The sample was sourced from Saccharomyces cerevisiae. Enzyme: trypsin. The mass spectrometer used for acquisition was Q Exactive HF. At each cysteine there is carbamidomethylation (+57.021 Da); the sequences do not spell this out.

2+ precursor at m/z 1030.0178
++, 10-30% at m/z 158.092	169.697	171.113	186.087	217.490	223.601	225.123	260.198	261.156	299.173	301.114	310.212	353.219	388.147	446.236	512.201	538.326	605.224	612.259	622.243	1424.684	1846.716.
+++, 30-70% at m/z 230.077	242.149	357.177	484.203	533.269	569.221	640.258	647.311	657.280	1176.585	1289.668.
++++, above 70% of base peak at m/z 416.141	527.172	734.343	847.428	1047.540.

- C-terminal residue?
  K = lysine.

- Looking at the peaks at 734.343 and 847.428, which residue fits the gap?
  Delta = 113.085; match: leucine or isoleucine (L/I) (residue mass 113.084).

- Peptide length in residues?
  Residue count: 19.

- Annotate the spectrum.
  158.092,internal NA-CO
186.087,internal NA
225.123,b2-NH3
230.077,internal DN
242.149,b2
261.156,y2
299.173,internal NAL
301.114,internal DNA
357.177,b3
416.141,internal DDNA
446.236,y4
533.269,y5
569.221,b5-NH3
640.258,b6-NH3
647.311,y6
657.280,b6
734.343,y7
847.428,y8
1047.540,y10
1176.585,y11
1289.668,y12

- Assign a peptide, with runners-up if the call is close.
  * LQDDNALLESLLSNSNANK (prob. 0.99)

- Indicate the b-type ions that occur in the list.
  b2, b3 and b6.

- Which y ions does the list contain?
  y2, y4, y5, y6, y7, y8, y10, y11 and y12.